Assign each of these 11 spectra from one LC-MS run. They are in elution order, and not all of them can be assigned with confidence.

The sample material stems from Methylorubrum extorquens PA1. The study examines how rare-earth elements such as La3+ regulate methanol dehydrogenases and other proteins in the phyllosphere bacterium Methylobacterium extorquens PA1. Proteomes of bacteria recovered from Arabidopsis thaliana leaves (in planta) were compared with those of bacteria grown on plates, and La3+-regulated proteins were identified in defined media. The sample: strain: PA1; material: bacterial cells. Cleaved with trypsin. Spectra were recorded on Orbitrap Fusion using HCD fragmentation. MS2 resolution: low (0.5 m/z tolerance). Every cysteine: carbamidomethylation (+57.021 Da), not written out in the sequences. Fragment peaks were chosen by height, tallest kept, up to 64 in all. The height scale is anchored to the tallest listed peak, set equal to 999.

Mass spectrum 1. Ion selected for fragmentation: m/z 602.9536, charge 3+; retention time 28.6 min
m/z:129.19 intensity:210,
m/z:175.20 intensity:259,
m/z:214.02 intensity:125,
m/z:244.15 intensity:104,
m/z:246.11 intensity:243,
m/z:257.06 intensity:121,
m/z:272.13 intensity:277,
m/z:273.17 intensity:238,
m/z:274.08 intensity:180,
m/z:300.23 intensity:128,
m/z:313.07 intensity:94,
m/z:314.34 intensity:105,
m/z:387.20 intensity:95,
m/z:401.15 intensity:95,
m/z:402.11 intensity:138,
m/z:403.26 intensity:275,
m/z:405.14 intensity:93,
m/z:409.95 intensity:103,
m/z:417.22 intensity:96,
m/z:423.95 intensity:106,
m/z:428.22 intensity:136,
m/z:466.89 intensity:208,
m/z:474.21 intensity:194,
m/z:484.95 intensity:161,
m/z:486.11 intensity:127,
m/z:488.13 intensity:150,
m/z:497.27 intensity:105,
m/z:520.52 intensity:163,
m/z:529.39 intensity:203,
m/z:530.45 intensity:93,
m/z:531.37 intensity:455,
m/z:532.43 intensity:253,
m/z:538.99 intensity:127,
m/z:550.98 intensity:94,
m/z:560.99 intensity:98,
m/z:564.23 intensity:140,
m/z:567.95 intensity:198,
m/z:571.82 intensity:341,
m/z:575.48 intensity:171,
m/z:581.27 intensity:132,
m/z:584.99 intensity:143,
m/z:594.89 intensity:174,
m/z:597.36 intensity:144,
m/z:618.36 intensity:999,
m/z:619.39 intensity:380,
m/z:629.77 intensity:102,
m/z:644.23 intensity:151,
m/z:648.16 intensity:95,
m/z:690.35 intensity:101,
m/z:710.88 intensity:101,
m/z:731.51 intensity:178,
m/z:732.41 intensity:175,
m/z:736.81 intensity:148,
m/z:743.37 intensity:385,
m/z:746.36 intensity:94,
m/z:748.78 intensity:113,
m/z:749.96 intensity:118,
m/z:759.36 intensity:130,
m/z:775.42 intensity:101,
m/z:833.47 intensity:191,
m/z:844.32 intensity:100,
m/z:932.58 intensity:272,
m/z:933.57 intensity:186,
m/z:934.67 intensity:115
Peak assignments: 175.20 y1; 403.26 y3; 474.21 y4; 531.37 y5; 618.36 y6; 731.51 y7; 759.36 b8; 423.95 b9 2+; 538.99 b11 2+; 743.37 b16-H2O 2+; 619.39 y6 isotope
Plausible peptides: {"KNAN[+0.9840]GASDSETLSGAVER": "50%", "KN[+0.9840]ANGASDSETLSGAVER": "45%"}

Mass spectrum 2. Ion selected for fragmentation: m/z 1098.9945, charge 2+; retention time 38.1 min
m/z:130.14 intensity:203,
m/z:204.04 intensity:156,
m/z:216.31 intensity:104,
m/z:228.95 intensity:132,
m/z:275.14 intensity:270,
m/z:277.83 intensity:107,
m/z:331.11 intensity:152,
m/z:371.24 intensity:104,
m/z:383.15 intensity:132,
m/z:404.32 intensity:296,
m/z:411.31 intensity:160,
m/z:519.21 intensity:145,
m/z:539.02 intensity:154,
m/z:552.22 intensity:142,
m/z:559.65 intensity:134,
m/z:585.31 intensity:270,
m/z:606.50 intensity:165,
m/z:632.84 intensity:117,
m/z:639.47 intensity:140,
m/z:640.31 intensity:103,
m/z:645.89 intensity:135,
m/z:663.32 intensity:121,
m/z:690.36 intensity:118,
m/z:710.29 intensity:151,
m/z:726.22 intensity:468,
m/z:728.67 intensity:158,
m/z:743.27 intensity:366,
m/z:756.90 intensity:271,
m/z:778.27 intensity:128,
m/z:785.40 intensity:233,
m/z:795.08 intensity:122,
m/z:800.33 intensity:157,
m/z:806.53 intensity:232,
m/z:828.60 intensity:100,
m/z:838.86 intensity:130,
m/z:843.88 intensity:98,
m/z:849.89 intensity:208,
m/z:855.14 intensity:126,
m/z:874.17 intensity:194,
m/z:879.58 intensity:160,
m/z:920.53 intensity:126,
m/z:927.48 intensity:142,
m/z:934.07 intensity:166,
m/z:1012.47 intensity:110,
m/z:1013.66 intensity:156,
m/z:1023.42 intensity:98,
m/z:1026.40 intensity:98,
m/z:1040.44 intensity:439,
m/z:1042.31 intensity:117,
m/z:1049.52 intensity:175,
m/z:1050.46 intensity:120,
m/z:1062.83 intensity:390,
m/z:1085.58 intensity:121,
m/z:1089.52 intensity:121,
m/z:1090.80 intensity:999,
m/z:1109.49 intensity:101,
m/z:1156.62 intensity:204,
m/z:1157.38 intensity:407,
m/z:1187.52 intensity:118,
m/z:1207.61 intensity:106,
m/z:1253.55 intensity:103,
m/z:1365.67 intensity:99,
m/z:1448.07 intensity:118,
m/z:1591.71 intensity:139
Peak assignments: 204.04 y2; 275.14 y3; 404.32 y4; 519.21 y5; 606.50 y6; 1156.62 y11; 639.47 b5; 1040.44 b9; 130.14 y1-NH3; 1023.42 b9-NH3; 1012.47 a9; 1089.52 p-H2O 2+
Plausible peptides: {"FYRGDTGNEPPENLSDEAGK via the M+1 peak": "50%", "FYRGDTGNEPPEN[+0.9840]LSDEAGK": "20%", "anything else": "30%"}

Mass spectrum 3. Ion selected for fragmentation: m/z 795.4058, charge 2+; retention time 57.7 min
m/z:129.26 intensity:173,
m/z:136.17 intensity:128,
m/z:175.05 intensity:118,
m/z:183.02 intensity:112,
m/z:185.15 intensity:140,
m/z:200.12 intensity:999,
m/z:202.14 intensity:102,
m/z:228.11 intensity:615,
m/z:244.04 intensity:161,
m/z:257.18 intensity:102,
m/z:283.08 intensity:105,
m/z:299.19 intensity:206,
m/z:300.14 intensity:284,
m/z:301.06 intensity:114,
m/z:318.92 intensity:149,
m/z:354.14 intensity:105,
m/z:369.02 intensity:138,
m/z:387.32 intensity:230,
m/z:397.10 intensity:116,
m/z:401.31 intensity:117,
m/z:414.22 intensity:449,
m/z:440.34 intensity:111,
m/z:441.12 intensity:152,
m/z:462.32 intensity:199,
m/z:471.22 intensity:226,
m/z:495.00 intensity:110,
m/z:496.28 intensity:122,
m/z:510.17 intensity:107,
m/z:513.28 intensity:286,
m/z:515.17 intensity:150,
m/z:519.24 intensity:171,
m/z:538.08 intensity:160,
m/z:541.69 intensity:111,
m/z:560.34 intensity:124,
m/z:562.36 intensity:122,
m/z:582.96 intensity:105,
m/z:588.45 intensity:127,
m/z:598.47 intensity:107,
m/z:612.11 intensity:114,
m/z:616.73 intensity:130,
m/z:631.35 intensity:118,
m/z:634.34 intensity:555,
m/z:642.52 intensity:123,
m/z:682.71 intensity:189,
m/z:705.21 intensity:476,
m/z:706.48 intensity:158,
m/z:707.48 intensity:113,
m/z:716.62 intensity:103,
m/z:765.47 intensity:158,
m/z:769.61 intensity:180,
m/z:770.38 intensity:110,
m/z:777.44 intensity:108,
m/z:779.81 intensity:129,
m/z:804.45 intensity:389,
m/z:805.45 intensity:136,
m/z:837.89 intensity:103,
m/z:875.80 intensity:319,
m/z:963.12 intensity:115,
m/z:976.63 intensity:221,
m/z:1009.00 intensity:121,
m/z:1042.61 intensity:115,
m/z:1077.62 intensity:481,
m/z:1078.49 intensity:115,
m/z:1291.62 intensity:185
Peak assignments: 462.32 y4; 519.24 y5; 634.34 y6; 705.21 y7; 804.45 y8; 976.63 y10; 1077.62 y11; 1291.62 y13; 228.11 b2; 299.19 b3; 414.22 b4; 513.28 b5; 397.10 b4-NH3; 496.28 b5-NH3; 200.12 a2; 805.45 y8 isotope; 1078.49 y11 isotope
Plausible peptides: {"NIADVTTAVAN[+0.9840]GDLSK": "98%"}

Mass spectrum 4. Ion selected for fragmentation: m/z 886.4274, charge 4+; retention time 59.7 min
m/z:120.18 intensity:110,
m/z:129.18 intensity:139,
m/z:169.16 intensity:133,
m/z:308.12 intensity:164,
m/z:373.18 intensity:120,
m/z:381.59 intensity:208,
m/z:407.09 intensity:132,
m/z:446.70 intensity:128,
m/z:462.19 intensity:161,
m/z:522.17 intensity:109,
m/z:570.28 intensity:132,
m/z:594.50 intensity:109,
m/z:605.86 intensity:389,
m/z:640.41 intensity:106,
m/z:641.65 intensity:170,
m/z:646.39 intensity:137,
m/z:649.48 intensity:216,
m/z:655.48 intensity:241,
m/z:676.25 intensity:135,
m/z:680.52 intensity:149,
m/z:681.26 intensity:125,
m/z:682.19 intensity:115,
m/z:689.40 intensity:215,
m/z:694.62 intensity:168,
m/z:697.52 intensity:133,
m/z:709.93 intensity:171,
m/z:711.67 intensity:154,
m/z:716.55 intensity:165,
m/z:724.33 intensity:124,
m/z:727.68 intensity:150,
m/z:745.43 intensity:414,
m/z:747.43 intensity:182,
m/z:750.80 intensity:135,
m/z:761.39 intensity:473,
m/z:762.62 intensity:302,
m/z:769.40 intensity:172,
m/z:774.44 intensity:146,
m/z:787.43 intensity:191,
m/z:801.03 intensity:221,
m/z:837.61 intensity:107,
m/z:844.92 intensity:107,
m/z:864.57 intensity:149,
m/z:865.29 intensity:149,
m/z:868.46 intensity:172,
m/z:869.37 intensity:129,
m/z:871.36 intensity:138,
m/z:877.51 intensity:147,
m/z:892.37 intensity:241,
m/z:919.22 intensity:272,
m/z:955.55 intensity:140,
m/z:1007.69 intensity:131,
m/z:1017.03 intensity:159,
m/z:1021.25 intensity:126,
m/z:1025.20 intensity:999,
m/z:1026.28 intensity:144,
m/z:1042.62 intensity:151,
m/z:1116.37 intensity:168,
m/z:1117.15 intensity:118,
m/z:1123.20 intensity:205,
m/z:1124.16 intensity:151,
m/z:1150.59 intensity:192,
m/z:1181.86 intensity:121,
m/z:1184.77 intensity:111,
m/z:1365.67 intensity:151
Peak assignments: 462.19 y4; 745.43 y7; 892.37 y8; 1150.59 y10; 716.55 b7; 787.43 b8; 955.55 b10; 1042.62 b11; 605.86 b13 2+; 129.18 y1-H2O; 570.28 b6-H2O or b12 2+; 769.40 b8-H2O or b16 2+; 120.18 imm F
Plausible peptides: {"TGDDAQKAPASPAIITN[+0.9840]KAPDPVMEEFPADSPMK via the M+2 peak": "85%", "TGDDAQKAPASPAIITNKAPDPVMEEFPADSPMK via the M+3 peak": "5%"}

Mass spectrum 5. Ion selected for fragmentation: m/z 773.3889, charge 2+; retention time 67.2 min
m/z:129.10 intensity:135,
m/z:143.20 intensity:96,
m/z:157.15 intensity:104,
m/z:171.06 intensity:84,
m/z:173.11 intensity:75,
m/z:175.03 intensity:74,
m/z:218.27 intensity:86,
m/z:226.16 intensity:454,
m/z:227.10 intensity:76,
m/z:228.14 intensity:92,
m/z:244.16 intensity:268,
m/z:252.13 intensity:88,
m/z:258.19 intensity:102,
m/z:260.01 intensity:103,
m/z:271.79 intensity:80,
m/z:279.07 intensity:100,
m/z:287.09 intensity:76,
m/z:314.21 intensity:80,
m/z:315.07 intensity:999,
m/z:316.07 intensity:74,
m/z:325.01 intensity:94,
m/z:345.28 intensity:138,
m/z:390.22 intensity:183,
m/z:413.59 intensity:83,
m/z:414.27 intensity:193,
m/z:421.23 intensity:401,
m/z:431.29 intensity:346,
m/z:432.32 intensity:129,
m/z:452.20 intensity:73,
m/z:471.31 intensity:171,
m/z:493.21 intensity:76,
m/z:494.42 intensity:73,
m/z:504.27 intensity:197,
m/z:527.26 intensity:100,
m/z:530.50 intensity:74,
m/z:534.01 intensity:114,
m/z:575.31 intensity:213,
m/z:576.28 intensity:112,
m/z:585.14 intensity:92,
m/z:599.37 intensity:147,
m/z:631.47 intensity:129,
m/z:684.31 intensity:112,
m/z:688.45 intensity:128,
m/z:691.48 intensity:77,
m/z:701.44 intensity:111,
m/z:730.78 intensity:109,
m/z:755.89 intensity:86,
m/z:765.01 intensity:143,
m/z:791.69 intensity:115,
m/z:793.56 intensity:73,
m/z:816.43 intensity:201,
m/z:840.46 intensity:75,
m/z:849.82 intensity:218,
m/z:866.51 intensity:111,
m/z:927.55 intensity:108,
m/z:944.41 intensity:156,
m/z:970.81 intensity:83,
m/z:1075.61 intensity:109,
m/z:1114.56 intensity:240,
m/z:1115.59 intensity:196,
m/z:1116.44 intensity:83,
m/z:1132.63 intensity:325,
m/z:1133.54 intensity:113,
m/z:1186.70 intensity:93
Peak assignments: 218.27 y2; 390.22 y4; 504.27 y5; 575.31 y6; 688.45 y7; 816.43 y8; 944.41 y9; 1075.61 y10; 1132.63 y11; 701.44 y14 2+; 244.16 b2; 315.07 b3; 414.27 b4; 471.31 b5; 129.10 y1-H2O; 1114.56 y11-H2O; 226.16 b2-H2O; 840.46 b8-H2O; 287.09 a3; 1133.54 y11 isotope
Plausible peptides: {"[+43.0058]-TVAVGMQQIANGDAK": "90%"}

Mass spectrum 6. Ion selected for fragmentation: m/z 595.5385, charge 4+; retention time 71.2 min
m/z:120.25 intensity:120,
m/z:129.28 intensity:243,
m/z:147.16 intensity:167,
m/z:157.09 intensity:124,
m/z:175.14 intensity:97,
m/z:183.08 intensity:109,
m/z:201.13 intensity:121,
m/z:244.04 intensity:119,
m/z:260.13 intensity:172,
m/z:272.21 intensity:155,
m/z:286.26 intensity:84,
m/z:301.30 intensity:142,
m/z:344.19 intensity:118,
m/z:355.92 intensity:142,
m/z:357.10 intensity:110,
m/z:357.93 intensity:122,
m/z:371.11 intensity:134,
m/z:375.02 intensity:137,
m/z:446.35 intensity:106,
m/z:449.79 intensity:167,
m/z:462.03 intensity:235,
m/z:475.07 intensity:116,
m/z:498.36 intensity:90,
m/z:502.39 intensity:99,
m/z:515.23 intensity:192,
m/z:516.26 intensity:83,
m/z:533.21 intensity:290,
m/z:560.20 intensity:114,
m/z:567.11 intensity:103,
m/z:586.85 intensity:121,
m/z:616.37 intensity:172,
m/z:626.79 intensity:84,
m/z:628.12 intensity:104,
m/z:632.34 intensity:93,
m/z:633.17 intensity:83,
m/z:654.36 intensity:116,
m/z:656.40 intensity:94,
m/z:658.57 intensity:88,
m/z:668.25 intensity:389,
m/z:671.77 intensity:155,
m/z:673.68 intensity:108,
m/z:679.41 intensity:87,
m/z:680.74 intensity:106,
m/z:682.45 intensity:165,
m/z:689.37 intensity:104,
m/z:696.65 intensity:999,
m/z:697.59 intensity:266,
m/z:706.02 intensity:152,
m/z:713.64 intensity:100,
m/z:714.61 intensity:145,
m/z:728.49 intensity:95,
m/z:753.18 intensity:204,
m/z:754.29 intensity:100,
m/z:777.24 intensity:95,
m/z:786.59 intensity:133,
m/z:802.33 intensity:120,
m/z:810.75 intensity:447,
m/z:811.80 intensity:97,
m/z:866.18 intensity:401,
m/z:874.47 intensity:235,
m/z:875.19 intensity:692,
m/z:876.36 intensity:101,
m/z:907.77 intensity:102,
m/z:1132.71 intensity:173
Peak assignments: none made
Plausible peptides: no reliable match

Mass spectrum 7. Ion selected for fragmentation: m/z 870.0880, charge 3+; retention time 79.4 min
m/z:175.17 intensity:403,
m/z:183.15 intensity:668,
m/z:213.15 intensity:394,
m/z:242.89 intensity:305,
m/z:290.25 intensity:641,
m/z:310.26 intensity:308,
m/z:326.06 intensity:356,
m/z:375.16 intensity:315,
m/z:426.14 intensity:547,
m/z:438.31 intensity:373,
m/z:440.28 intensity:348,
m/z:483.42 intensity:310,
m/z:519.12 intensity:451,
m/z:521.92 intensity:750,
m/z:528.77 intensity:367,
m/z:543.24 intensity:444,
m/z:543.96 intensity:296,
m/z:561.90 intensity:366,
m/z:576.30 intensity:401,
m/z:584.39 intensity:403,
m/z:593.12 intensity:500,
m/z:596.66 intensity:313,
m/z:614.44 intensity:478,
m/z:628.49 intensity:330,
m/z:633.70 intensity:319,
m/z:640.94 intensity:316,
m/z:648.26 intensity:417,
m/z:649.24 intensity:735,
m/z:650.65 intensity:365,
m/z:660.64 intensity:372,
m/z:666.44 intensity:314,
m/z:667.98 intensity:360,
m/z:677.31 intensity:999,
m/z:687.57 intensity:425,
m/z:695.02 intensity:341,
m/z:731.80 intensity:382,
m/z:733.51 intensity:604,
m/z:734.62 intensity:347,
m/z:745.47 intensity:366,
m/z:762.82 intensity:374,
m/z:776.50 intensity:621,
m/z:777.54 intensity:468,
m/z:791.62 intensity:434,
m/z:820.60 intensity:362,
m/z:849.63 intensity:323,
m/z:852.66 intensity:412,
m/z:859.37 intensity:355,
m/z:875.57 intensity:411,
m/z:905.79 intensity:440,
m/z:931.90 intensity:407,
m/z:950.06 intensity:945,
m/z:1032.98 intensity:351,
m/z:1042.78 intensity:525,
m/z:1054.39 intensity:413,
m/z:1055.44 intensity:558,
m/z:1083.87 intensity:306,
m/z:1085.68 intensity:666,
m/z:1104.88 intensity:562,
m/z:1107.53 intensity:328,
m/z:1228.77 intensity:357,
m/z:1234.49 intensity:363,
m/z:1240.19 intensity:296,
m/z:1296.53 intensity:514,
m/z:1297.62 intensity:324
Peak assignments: 175.17 y1; 290.25 y2; 576.30 y4; 677.31 y5; 776.50 y6; 875.57 y7; 1085.68 y9; 596.66 y15 3+; 375.16 b3; 1054.39 b9; 584.39 b10 2+; 1296.53 b11; 649.24 b11 2+; 762.82 b13 2+; 1297.62 b11 isotope
Plausible peptides: {"AFRDCDGTMLEINPLVVTK[+43.0058]DDR": "90%"}

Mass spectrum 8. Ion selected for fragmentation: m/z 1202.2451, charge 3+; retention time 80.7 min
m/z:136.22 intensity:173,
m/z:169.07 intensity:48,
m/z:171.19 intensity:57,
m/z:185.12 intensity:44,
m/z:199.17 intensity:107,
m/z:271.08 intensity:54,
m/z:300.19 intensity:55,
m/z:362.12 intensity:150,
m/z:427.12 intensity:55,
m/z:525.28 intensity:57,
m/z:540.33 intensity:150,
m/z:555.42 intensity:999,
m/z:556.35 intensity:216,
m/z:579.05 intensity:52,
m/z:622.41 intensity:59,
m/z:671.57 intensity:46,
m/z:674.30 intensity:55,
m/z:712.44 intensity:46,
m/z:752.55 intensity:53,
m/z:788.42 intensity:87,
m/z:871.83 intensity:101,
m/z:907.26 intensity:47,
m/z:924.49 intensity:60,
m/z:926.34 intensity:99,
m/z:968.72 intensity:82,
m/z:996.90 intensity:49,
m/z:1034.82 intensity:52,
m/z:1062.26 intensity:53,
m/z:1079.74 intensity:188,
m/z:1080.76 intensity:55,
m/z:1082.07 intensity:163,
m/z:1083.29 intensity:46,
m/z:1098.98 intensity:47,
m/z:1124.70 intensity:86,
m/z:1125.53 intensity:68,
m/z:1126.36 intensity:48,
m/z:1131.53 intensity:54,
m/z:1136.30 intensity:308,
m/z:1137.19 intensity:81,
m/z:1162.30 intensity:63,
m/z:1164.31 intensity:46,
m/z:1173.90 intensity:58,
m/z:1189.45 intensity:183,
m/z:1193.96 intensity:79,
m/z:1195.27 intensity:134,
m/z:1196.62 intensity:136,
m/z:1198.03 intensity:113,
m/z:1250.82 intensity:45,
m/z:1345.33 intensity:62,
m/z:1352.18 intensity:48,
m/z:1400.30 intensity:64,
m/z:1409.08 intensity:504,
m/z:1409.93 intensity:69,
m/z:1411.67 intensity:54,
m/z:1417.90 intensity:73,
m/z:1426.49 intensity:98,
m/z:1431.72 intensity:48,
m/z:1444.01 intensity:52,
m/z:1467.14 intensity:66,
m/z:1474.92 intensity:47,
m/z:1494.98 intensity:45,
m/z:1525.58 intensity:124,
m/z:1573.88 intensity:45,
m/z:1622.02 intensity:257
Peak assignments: 555.42 y5; 1079.74 y11; 1124.70 y22 2+; 1189.45 y23 2+; 1409.08 y27 2+; 1573.88 y30 2+; 1082.07 y31 3+; 1136.30 y32 3+; 199.17 b2; 362.12 b3; 788.42 b7; 1417.90 b27 2+; 1525.58 b29 2+; 1400.30 y27-H2O 2+; 1198.03 b22-H2O 2+; 171.19 a2; 540.33 b5-H2O or y11 2+; 1196.62 p-H2O 3+; 136.22 imm Y; 556.35 y5 isotope; 1080.76 y11 isotope
Plausible peptides: {"TPYPVDDPN[+0.9840]IDEPRGPGSEPDYLPGGPTDPGIRL": "35%", "anything else": "65%"}

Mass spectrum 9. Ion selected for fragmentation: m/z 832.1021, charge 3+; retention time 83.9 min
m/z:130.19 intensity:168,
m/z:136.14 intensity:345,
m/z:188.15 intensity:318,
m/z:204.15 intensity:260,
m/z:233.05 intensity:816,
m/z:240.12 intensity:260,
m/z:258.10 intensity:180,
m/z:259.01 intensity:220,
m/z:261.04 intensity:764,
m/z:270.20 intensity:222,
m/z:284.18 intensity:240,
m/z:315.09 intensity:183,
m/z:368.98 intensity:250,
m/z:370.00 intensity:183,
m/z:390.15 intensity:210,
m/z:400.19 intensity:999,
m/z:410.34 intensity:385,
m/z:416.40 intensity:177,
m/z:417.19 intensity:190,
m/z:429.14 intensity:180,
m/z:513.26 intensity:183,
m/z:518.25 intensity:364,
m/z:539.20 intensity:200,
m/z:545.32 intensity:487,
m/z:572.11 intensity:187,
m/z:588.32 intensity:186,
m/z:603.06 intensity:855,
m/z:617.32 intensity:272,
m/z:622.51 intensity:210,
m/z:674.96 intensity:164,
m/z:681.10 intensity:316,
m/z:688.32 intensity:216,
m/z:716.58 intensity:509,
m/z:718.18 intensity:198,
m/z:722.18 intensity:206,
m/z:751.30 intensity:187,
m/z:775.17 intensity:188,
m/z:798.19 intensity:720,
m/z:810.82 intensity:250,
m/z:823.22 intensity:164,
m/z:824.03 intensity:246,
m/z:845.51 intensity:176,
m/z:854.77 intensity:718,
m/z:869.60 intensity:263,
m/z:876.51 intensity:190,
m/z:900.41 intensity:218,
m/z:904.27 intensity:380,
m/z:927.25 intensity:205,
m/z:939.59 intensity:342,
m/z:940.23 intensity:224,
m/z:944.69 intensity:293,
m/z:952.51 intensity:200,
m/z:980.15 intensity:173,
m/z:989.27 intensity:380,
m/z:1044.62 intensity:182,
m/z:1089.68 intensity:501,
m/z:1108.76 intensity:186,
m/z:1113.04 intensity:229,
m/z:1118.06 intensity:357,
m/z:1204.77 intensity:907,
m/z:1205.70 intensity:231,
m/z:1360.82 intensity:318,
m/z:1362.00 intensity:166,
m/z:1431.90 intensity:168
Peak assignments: 204.15 y2; 400.19 y4; 513.26 y5; 869.60 y8; 1089.68 y10; 545.32 y10 2+; 1204.77 y11; 603.06 y11 2+; 1360.82 y13; 681.10 y13 2+; 1431.90 y14; 716.58 y14 2+; 798.19 y15 2+; 854.77 y16 2+; 904.27 y17 2+; 939.59 y18 2+; 989.27 y19 2+; 1118.06 y21 2+; 261.04 b2; 390.15 b3; 518.25 b4; 617.32 b5; 688.32 b6; 900.41 b8; 130.19 y1-NH3; 845.51 y16-H2O 2+; 980.15 y19-H2O 2+; 1108.76 y21-H2O 2+; 233.05 a2; 136.14 imm Y; 1205.70 y11 isotope; 1362.00 y13 isotope
Plausible peptides: {"MEEQVAVIYAGVN[+0.9840]GYLDKLPVGK": "99%"}

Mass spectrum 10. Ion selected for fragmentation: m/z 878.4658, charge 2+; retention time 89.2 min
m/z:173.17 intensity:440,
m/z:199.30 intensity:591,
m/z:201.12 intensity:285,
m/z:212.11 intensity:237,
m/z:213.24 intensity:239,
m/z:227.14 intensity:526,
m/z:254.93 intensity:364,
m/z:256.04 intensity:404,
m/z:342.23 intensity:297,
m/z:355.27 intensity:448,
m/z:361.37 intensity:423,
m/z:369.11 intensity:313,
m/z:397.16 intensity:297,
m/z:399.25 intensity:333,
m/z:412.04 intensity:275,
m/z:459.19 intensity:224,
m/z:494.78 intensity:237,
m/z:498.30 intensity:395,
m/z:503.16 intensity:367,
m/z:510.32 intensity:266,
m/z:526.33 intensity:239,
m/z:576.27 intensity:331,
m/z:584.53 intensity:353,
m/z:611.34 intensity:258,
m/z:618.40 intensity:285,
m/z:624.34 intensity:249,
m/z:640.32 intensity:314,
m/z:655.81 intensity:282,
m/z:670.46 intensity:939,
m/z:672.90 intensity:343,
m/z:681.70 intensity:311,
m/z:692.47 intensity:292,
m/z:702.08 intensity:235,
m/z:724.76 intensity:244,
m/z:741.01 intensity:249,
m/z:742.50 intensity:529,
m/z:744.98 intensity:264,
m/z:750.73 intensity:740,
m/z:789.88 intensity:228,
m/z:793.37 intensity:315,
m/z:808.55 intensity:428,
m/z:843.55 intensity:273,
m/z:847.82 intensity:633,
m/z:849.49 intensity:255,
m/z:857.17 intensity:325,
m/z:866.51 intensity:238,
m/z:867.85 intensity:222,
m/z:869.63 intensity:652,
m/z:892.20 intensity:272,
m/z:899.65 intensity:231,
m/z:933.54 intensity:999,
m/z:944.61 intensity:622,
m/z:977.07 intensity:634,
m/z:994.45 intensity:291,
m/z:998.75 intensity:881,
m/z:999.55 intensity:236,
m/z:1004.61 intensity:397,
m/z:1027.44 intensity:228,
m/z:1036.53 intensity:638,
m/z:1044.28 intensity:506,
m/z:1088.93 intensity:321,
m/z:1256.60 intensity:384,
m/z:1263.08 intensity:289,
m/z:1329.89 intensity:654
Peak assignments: 361.37 y3; 670.46 y6; 899.65 y8; 1036.53 y9; 584.53 y10 2+; 256.04 b2; 355.27 b3; 692.47 a6 or y12-H2O 2+; 869.63 p-H2O 2+
Plausible peptides: {"[+43.0058]-VLVFSMHNDPVIVSR": "65%", "anything else": "35%"}

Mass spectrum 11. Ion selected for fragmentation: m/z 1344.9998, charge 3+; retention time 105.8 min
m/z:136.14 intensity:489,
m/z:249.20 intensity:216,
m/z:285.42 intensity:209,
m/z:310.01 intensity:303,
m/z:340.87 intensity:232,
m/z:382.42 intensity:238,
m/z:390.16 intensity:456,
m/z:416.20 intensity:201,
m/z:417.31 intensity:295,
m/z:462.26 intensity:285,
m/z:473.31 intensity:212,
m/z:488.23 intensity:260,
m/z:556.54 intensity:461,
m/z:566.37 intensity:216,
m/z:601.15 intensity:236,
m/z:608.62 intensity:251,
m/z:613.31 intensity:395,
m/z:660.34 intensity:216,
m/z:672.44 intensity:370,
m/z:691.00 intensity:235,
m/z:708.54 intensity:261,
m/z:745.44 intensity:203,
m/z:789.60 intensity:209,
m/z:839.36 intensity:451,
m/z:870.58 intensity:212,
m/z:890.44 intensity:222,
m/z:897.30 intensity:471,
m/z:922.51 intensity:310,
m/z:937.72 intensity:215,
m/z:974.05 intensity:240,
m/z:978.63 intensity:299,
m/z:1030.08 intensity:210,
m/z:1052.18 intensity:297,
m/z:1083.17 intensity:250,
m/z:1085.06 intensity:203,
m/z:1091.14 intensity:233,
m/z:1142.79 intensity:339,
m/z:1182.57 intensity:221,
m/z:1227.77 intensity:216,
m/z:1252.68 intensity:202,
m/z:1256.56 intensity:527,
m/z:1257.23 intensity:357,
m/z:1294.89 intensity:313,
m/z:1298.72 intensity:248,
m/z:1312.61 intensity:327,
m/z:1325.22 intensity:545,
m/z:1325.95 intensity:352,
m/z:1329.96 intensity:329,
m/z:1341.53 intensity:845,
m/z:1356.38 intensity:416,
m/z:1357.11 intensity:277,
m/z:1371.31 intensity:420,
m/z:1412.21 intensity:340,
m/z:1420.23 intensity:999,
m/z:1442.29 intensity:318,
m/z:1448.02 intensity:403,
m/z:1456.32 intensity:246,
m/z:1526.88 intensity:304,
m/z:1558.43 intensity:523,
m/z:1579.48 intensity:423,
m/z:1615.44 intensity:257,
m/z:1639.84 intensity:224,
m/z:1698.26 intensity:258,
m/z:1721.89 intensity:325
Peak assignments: 390.16 y3; 416.20 y8 2+; 608.62 y11 2+; 672.44 y13 2+; 789.60 y15 2+; 1142.79 y21 2+; 1227.77 y23 2+; 1256.56 y24 2+; 1312.61 y25 2+; 1356.38 y26 2+; 1420.23 y28 2+; 462.26 b5; 1091.14 b23 2+; 488.23 y4-NH3; 249.20 a2; 136.14 imm Y
Plausible peptides: {"YIGAGLACLGM[+15.9949]AGASIGLGNLFGQFYAGALRN[+0.9840]PSAADSQR": "65%", "YIGAGLACLGM[+15.9949]AGASIGLGN[+0.9840]LFGQFYAGALRNPSAADSQR": "15%", "anything else": "20%"}